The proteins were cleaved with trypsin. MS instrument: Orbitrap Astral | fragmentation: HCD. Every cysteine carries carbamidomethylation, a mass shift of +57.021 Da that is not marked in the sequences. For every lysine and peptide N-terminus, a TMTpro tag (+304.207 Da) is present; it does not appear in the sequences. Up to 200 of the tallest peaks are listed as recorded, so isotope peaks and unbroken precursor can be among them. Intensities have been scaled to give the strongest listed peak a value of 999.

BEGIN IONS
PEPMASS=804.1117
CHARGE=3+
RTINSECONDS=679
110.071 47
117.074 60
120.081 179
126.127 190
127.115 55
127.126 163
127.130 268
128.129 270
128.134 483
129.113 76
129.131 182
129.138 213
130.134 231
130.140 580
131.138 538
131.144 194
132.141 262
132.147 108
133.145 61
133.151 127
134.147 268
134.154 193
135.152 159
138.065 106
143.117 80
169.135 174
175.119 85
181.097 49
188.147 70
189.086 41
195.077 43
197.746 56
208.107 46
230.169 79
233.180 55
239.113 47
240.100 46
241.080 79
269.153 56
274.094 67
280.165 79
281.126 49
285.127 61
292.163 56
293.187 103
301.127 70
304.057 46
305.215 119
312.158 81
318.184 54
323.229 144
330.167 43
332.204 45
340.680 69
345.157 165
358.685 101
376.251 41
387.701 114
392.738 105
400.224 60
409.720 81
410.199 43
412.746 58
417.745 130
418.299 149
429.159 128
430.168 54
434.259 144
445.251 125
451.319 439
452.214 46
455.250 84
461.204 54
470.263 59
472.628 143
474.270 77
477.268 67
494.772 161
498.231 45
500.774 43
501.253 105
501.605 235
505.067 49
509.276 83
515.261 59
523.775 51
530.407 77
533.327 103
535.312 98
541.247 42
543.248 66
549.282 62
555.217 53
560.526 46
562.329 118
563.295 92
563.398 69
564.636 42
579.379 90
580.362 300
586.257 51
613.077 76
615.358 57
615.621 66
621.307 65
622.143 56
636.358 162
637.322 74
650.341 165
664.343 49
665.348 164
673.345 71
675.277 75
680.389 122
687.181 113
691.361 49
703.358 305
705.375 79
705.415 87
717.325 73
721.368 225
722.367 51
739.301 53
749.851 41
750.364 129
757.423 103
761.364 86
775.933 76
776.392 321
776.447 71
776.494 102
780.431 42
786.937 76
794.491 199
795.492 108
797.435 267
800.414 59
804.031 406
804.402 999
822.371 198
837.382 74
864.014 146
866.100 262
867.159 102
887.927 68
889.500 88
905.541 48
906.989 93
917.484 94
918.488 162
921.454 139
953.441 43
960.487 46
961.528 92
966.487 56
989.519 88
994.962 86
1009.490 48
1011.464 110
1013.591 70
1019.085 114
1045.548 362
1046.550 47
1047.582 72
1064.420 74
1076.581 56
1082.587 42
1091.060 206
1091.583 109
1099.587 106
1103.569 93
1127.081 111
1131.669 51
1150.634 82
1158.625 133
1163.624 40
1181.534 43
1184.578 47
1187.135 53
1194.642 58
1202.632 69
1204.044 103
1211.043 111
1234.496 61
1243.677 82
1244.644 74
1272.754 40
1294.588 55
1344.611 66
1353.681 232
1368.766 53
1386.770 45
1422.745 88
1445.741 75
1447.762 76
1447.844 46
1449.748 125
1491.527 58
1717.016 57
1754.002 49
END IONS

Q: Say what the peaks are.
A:
126.13,reporter
127.13,reporter
127.13,reporter
128.13,reporter
128.13,reporter
129.13,reporter
129.14,reporter
130.13,reporter
130.14,reporter
131.14,reporter
131.14,reporter
132.14,reporter
132.15,reporter
133.15,reporter
133.15,reporter
134.15,reporter
134.15,reporter
135.15,reporter
305.22,tag ion
330.17,internal LDT
434.26,b1
451.32,y1
535.31,a2
563.30,b2
580.36,y2
636.36,a3
664.34,b3
703.36,b4-H2O
721.37,b4
722.37,b4 iso1
776.49,y4-H2O
794.49,y4
795.49,y4 iso1
800.41,b5-H2O
889.50,a6
905.54,y5-H2O
917.48,b6
1045.55,b8
1046.55,b8 iso1
1158.63,b9

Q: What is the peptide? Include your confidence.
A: EETGPVAGILDTETLEK (very strong, 99%)

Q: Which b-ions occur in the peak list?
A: b1, b2, b3, b4, b6, b8 and b9.